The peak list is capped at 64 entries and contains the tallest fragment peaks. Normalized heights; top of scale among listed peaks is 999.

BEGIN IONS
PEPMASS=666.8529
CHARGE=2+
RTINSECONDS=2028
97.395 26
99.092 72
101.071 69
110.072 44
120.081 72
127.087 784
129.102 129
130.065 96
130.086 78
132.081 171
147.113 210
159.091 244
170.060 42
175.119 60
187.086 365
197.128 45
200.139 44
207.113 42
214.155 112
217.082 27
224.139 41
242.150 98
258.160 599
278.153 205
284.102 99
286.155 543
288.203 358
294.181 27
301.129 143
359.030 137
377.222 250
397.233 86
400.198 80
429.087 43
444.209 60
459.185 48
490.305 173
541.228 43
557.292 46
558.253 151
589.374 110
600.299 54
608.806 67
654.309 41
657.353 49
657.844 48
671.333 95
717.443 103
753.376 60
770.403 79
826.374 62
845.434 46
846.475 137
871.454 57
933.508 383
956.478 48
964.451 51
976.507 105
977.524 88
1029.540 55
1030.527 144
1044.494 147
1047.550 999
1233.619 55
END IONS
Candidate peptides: {"VWNSEQVIVMK": "secure"}
Modifications: none
Formula: C60H97N15O17S
Share of listed intensity explained: 55%
Backbone bonds with an ion: 9 of 10
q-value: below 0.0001
Organism: Nezara viridula
Precursor neutral mass: 1331.691 Da
Residues the ladder does not order: E5-Q6
What each peak is:
101.071	Q immonium
129.102	y1-H2O
130.086	y1-NH3
147.113	y1
159.091	W immonium
217.082	int(SE)
258.160	a2
278.153	y2
286.155	b2
301.129	int(WN)
377.222	y3
400.198	b3
444.209	int(SEQV)
459.185	int(NSEQ)
490.305	y4
589.374	y5
608.806	y10-NH3++
657.844	p-H2O++
826.374	b7-NH3
846.475	y7
933.508	y8
956.478	b8
1029.540	y9-H2O
1030.527	y9-NH3
1047.550	y9
1233.619	y10

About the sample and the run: Sample species: Nezara viridula. The sample: material: salivary glands; sex and stage: mature female; extract: soluble protein extract, trypsin digest. Peptides were generated by digestion with trypsin. The instrument was Q Exactive Plus.